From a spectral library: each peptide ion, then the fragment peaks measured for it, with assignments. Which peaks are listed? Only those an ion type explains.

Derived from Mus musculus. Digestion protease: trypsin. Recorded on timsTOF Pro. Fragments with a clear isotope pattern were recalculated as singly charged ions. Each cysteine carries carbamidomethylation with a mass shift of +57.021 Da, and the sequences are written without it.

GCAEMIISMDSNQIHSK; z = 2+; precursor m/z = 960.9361
218.06:9 [b2];
289.10:12 [b3];
330.14:8 [int. SNQ];
371.20:15 [y3];
418.13:17 [b4];
531.17:9 [b5-H2O];
549.18:40 [b5];
662.25:18 [b6];
775.35:14 [b7];
813.42:20 [y7];
928.45:22 [y8];
1059.49:12 [y9];
1129.49:11 [y10-NH3];
1146.52:100 [y10];
1259.61:59 [y11];
1372.67:7 [y12];
1503.72:11 [y13]
P(correct): 99%

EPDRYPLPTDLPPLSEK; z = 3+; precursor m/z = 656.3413
314.13:5 [a3];
363.19:7 [y3];
427.22:7 [b7-H2O++];
480.22:18 [b4-H2O];
573.32:12 [y5];
643.28:63 [b5-H2O];
661.29:12 [b5];
670.37:100 [y6];
783.46:18 [y7];
843.44:20 [a7];
853.42:78 [b7-H2O];
871.44:69 [b7];
898.49:22 [y8];
999.54:17 [y9];
1096.59:80 [y10];
1166.55:12 [b10-H2O]
P(correct): 99%